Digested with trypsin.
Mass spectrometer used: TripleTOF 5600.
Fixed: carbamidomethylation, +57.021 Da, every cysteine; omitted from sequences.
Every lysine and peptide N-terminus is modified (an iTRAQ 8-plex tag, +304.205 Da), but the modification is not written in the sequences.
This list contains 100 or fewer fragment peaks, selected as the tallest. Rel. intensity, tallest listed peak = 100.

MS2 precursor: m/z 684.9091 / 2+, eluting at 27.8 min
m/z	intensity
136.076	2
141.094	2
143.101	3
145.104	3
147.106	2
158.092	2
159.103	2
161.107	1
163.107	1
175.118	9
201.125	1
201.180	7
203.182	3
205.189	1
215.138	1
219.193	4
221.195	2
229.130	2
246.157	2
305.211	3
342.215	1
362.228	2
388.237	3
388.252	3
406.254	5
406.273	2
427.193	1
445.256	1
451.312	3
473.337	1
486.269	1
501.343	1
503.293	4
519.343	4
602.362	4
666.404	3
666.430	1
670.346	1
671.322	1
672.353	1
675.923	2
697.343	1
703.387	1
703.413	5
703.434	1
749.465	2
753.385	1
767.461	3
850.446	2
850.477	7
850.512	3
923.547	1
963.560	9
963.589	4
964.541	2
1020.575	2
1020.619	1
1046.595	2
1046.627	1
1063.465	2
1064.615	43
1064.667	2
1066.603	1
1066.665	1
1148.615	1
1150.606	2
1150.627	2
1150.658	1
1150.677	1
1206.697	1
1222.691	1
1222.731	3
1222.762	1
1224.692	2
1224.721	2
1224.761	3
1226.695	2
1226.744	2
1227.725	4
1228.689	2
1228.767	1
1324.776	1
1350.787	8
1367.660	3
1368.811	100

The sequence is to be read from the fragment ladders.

The neutral mass of the precursor (m/z 684.9091, 2+) is 1367.804 Da.

With water plus a proton (19.018) as the starting point, the y ladder from the C-terminus reads:
y1 175.118: +156.100 = R
y2 246.157: +71.039 = A
y ion 503.293: +257.136 = maybe A + W, or R + T; order not shown
y ion 602.362: +99.069 = V
y ion 703.413: +101.051 = T
y ion 850.477: +147.064 = F
y ion 963.560: +113.083 = L/I
From the last y ion up to MH+: 405.25 = T with the terminal +304.21

b series (read from the N-terminus; start 1.007, a proton):
b1 406.254: +405.247 = T with the terminal +304.21
b2 519.343: +113.089 = L/I
b3 666.404: +147.061 = F
b4 767.461: +101.057 = T
b ion 923.547: +156.086 = maybe R, or G + V; order not shown

Between the cleavages of b 923.547 and y 503.293, by the precursor mass: 57.02 = G
Between the cleavages of b 923.547 and y 246.157, by the precursor mass: 200.11 = maybe L/I + S, or T + V; order not shown

Putting the steps together: TLFTVG(200.11 Da)AR. This is not a full sequence. Leu and Ile weigh the same, so both are written L.

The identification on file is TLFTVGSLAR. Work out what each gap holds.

SL accounts for the 200.11 gap (calc. 200.116).
The whole peptide comes to 1367.808 Da, against 1367.804 measured.

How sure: secure, 99%
Peak labels:
mz,ion
158.092,y1-NH3
175.118,y1
229.130,y2-NH3
246.157,y2
305.211,intact tag
342.215,y3-NH3
406.254,b1
486.269,y5-NH3
503.293,y5
519.343,b2
602.362,y6
666.404,b3
703.413,y7
767.461,b4
850.477,y8
923.547,b6
963.560,y9
1368.811,precursor